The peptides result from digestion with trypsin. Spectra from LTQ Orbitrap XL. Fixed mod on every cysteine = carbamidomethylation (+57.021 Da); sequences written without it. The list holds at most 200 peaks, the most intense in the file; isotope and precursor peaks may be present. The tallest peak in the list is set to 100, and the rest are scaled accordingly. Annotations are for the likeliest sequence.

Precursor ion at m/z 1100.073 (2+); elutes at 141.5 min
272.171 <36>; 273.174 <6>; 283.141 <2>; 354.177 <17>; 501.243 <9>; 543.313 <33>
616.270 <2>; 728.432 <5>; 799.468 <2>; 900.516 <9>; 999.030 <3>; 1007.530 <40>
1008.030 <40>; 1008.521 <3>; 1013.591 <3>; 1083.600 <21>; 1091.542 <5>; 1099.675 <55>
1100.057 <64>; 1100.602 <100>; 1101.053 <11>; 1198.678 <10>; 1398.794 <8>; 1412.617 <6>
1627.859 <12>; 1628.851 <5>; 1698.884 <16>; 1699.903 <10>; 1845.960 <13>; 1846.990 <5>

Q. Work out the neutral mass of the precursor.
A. Neutral mass = 2 × (m/z − 1.00728) = 2198.131 Da.

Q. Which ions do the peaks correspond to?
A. y5 (543.313) | y7 +GK (728.432) | y8 +A (799.468) | y9 +T (900.516) | y10 +L (1013.591) | y12 +NA (1198.678) | y14 +SL (1398.794) | y16 +ND (1627.859) | y17 +A (1698.884) | y18 +F (1845.960) | y20^2 +PA (1007.530) | b3 +ANP (283.141) | b4 +A (354.177) | b5 +F (501.243) | y20-NH3^2 (999.030) | precursor-NH3^2 (1091.542) | PAFAND internal (616.270) | y20^2 iso1 (1008.030) | y16 iso1 (1628.851)

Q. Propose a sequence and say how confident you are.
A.
1) ANPAFANDSLNALTAGKPEAVK | near certain

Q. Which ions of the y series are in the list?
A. y5, y7, y8, y9, y10, y12, y14, y16, y17, y18 and y20.